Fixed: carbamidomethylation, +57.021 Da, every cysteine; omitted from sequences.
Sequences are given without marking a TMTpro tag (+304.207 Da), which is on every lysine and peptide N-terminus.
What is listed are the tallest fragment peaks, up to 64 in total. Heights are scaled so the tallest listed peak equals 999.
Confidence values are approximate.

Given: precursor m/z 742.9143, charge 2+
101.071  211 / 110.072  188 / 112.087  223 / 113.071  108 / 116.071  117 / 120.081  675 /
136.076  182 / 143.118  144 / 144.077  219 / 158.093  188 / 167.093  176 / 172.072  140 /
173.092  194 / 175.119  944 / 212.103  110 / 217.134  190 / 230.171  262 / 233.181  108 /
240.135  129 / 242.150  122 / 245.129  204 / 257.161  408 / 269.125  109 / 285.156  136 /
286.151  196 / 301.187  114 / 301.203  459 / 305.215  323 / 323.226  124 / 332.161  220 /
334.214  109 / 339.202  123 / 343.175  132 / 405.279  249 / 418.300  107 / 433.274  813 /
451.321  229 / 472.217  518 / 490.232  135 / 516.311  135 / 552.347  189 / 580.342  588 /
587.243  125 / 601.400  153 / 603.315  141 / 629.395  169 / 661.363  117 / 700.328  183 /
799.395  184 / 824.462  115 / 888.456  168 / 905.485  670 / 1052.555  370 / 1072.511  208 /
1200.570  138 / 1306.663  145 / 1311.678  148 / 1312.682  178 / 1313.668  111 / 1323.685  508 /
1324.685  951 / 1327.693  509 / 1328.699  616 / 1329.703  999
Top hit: QFPFSSALQR
Match probability: 90%
Elemental formula: C62[13C]7H106N16[15N]2O18
Calculated mass: 1483.8108 Da
Error: +2.2 ppm
Share of listed intensity explained: 38%
Measured neutral mass: 1483.814 Da
Stretches of unproven order: P3-F4, S5-Q9
Assignments:
y1+: 175.119
b1+: 433.274
imm. F: 120.081
y8+: 905.485
b2+: 580.342
y9+: 1052.555
tag ion: 305.215
a1+: 405.279
imm. R-NH3: 112.087
int(PFS): 332.161
imm. Q: 101.071
y2-NH3+: 286.151
a2+: 552.347
y1-NH3+: 158.093
y8-NH3+: 888.456
int(PFSSAL): 603.315
int(PFSSA): 490.232
y6+: 661.363
b4+: 824.462

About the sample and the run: Species: Homo sapiens. The proteins were cleaved with trypsin. Mass spectrometer: Q Exactive. Fragmentation method: HCD.